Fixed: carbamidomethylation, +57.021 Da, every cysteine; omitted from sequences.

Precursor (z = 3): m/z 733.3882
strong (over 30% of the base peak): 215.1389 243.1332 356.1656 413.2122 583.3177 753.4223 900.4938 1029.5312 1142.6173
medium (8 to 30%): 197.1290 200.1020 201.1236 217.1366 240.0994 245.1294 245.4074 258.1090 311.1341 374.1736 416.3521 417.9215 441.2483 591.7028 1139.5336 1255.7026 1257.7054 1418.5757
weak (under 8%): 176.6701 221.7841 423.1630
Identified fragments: 215.1389: a2, 1142.6173: y10, 243.1332: b2, 413.2122: y3, 900.4938: y8, 753.4223: y7, 1029.5312: y9, 583.3177: y5, 356.1656: b3-H2O, 200.1020: internal QA, 1255.7026: y11, 217.1366: internal LM-CO, 374.1736: b3, 240.0994: internal EQ-H2O, 258.1090: internal EQ, 245.1294: internal LM
Putative peptide: ELMLEQAQILEFGLAVHEK
Estimated probability: 99%
Calculated mass: 2197.1453 Da
Intensity explained: 80%
Protein's organism: Homo sapiens

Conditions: The sample was taken from Homo sapiens. The sample: material: cells; extract: EGFR immunoprecipitate; method: AP-MS, Q Exactive. The digesting enzyme was trypsin. Ions fragmented via HCD.